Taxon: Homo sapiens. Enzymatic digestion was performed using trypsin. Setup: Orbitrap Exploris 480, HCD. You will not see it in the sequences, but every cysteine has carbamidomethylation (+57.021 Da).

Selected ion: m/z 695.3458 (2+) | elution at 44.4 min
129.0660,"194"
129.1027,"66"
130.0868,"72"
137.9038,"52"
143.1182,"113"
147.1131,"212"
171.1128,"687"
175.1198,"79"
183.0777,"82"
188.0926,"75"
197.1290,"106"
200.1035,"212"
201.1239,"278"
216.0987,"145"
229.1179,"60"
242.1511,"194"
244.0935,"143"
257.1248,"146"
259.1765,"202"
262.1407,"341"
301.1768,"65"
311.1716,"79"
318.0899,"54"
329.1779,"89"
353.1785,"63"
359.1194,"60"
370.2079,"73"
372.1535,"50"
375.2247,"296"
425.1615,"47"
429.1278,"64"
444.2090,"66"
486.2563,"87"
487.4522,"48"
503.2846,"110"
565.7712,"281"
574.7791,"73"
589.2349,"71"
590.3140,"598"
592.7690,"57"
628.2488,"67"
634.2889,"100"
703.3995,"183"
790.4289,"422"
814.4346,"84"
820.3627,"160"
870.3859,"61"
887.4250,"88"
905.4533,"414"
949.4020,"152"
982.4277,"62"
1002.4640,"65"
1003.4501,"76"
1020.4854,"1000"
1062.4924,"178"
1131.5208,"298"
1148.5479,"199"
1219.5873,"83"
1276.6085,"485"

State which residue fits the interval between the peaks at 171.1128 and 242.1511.
Taking the difference yields 71.0383, in agreement with alanine (A), residue mass 71.0371.

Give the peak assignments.
147.1131 (y1 +K); 262.1407 (y2 +D); 375.2247 (y3 +I); 503.2846 (y4 +Q); 590.3140 (y5 +S); 703.3995 (y6 +L); 790.4289 (y7 +S); 905.4533 (y8 +D); 1020.4854 (y9 +D); 1148.5479 (y10 +Q); 574.7791 (y10(2+)); 1219.5873 (y11 +A); 1276.6085 (y12 +G); 171.1128 (b2 +LG); 242.1511 (b3 +A); 370.2079 (b4 +Q); 887.4250 (b9); 129.1027 (y1-18); 130.0868 (y1-17); 486.2563 (y4-17); 1002.4640 (y9-18); 1003.4501 (y9-17); 1131.5208 (y10-17); 565.7712 (y10-18(2+)); 353.1785 (b4-17); 870.3859 (b9-17); 143.1182 (a2); 129.0660 (internal GA); 200.1035 (internal AQ); 201.1239 (internal SL); 216.0987 (internal SQ); 229.1179 (internal ID); 244.0935 (internal QD); 257.1248 (internal GAQ); 359.1194 (internal QDD); 372.1535 (internal GAQD); 444.2090 (internal SQID)

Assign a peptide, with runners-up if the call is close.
{"LGAQDDSLSQIDK": 0.99}

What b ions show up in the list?
b2, b3, b4 and b9.

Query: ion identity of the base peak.
m/z 1020.4854 is due to y9, that is, the last 9 residues (DDSLSQIDK), charge 1+.

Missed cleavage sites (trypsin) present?
Count: 0.

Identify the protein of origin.
Serpin B7 (SERPINB7, O75635), residues 44 to 56.